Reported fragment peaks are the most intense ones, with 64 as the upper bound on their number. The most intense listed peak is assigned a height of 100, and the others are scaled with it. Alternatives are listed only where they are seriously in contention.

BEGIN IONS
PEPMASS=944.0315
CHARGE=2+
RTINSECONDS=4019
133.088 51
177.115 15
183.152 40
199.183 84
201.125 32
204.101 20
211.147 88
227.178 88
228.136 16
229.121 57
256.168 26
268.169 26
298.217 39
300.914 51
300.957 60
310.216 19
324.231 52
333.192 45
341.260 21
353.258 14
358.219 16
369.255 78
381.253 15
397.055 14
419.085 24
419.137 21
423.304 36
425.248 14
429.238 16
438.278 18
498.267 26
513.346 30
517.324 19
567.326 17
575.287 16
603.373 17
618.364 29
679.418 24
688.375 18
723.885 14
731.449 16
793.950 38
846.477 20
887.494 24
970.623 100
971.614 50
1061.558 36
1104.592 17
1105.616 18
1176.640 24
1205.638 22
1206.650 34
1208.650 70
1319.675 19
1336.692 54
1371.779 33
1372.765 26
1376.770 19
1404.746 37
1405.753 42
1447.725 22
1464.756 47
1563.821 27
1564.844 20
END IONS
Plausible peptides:
- LPIVQQFTNDITAITGR	0.99
Modified residues: none; Chemical formula: C84H139N23O26; Error: +11.8 ppm; Bond coverage: 12 of 16; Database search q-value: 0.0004; Neutral mass: 1886.048 Da; Stretches of unproven order: T8-N9, A13-I14, T15-R17
Interpreted peaks: 333.192 is y3, 517.324 is y5, 618.364 is y6, 731.449 is y7, 846.477 is y8, 1061.558 is y10, 1208.650 is y11, 1336.692 is y12, 1464.756 is y13, 1563.821 is y14, 887.494 is y16 2+, 211.147 is b2, 324.231 is b3, 423.304 is b4, 679.418 is b6, 1319.675 is y12-NH3, 1447.725 is y13-NH3, 723.885 is y13-H2O 2+, 183.152 is a2, 310.216 is internal PIV, 438.278 is internal PIVQ

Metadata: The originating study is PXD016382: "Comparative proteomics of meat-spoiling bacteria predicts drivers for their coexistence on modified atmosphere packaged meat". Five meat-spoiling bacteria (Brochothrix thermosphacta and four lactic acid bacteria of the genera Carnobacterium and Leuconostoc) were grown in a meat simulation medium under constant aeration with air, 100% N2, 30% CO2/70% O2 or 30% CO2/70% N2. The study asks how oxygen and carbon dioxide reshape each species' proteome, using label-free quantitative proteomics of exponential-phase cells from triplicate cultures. The sample was digested using trypsin. Fragmentation: HCD; instrument: Q Exactive HF-X.